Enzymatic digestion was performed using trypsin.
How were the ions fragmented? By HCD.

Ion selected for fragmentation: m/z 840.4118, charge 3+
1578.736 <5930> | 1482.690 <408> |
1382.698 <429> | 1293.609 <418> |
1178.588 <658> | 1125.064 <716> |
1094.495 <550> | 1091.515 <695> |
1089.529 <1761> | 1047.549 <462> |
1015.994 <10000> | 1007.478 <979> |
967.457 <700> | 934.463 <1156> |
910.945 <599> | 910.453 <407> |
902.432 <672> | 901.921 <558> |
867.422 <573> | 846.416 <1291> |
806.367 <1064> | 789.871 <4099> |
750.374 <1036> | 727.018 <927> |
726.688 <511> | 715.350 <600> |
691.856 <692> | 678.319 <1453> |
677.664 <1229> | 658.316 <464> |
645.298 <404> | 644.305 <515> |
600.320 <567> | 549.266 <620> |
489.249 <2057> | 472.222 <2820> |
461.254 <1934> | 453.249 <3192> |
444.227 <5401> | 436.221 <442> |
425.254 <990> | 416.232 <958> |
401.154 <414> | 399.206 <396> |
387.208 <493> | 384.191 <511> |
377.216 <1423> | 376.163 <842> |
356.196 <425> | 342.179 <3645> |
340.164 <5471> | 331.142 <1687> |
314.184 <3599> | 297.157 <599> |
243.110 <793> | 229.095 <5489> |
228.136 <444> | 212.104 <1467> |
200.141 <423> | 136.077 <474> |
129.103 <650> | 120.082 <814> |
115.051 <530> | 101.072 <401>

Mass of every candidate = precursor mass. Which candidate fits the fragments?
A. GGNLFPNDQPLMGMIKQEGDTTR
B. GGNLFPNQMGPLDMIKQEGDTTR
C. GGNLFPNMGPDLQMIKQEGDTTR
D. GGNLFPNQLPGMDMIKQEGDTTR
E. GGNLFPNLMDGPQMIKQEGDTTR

D, sequence GGNLFPNQLPGMDMIKQEGDTTR.

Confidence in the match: 99%
What each peak is: 101.072 -> imm. Q, 115.051 -> b_2, 120.082 -> imm. F, 200.141 -> internal NL-CO, 212.104 -> internal PN, 228.136 -> internal NL, 229.095 -> b_3, 243.110 -> internal NQ, 314.184 -> a_4, 331.142 -> y_6-NH3++, 340.164 -> internal PNQ, 342.179 -> b_4, 356.196 -> internal NQL, 377.216 -> y_3, 399.206 -> internal LPGM, 401.154 -> internal PGMD, 453.249 -> internal PNQL, 461.254 -> a_5, 472.222 -> b_5-NH3, 489.249 -> b_5, 549.266 -> y_5, 678.319 -> y_6, 789.871 -> y_14++, 806.367 -> y_7, 846.416 -> y_15++, 901.921 -> y_16-NH3++, 910.453 -> y_16++, 934.463 -> y_8, 967.457 -> y_17++, 1007.478 -> y_18-NH3++, 1015.994 -> y_18++, 1047.549 -> y_9, 1089.529 -> y_19++, 1178.588 -> y_10, 1293.609 -> y_11, 1578.736 -> y_14